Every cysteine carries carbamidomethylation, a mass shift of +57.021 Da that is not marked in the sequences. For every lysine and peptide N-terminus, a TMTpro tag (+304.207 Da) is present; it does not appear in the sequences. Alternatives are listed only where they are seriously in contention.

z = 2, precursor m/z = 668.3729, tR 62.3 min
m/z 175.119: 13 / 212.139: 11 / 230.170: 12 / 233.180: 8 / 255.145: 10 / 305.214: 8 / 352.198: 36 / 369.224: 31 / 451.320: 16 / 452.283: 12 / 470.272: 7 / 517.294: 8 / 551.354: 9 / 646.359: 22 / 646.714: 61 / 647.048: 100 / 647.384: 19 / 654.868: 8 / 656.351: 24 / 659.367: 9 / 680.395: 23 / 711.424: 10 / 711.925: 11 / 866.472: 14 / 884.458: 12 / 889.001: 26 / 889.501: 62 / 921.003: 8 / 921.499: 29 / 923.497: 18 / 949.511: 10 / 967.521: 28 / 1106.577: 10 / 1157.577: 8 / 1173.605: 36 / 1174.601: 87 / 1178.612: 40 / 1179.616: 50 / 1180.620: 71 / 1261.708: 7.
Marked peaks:
175.12 y1
255.15 y2-NH3
305.21 whole tag
352.20 y3-NH3
369.22 y3
452.28 b1
470.27 y4
551.35 b2
656.35 y5
659.37 precursor-H2O^2
680.40 b3
866.47 b4
884.46 y7
949.51 b5-H2O
967.52 b5
Hits:
1. FVEWTPPR (confidence 99%)
Mods: only the fixed ones
Elemental formula: C58[13C]7H95N13[15N]2O15
Precursor error: +0.4 ppm
Intensity explained: 25%
Backbone bonds with an ion: 6 of 7
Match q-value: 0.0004
Source protein: Tenascin-R (Tnr, Q8BYI9)
Organism: Mus musculus
Observed mass: 1334.731 Da
Specificity: one end was not made by the enzyme
Order not fixed by the main ion series: none

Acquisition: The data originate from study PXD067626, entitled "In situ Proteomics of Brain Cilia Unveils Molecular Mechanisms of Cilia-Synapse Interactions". Origin (species): Mus musculus. Sample details: extract: streptavidin-enriched biotinylated proteins; fraction: fraction 8. Digested with trypsin. Ions fragmented via HCD.